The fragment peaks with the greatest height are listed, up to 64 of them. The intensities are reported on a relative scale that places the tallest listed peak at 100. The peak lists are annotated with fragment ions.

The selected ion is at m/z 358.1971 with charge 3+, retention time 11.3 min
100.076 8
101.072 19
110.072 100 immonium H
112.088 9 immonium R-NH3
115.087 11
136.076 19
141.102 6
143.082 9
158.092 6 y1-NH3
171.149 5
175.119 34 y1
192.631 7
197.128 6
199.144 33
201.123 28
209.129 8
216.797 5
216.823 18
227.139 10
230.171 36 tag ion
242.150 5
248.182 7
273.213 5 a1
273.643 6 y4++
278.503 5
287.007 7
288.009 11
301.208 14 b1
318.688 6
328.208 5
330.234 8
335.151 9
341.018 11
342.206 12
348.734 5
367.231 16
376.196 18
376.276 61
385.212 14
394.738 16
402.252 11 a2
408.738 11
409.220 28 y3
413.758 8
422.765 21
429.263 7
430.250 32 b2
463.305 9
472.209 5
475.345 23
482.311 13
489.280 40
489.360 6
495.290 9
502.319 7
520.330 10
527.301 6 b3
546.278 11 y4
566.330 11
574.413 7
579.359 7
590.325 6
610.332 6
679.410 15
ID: (tmt)-AEPHSFR (high, 99%)
PTMs: a TMT 6/10/11-plex tag on the N-terminus | Molecular formula: C45[13C]4H74N13[15N]O13 | Explained intensity: 32% | Bonds covered: 5 of 6 | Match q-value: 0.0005 | Neutral mass: 1071.569 Da | Order not shown by the fragments: S5-F6

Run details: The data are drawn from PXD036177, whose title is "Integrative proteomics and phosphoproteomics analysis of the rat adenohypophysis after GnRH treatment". Organism(s): Rattus norvegicus. Experimental condition: material: adenohypophysis; multiplexed conditions: negative control and GnRH (gonadorelin) treated. For digestion, trypsin was used. Instrument: Q Exactive HF (fragmentation by HCD).